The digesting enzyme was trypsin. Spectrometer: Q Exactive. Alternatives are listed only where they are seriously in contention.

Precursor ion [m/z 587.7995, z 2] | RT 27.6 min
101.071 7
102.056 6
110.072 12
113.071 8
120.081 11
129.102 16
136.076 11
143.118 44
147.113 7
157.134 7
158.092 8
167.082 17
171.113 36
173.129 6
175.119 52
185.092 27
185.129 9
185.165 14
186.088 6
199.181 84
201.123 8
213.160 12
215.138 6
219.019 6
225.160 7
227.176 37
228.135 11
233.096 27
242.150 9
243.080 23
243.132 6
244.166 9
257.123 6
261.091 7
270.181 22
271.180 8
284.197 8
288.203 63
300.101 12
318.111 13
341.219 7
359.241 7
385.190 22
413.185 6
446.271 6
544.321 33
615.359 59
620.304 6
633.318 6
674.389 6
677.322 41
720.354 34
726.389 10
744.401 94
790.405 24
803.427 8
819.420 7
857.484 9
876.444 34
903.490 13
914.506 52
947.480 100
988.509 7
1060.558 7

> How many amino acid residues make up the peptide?
The peptide has 11 residues.

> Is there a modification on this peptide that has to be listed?
Negative.

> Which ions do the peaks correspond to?
175.119 y1; 288.203 y2; 359.241 y3; 544.321 y5; 615.359 y6; 744.401 y7; 857.484 y8; 914.506 y9; 261.091 b2; 318.111 b3; 158.092 y1-17; 271.180 y2-17; 726.389 y7-18; 243.080 b2-18; 300.101 b3-18; 413.185 b4-18; 102.056 a1; 233.096 a2; 257.123 internal AGQ; 101.071 imm Q

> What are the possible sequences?
  EMGIEAGQALR (99%)

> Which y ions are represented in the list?
y1, y2, y3, y5, y6, y7, y8 and y9.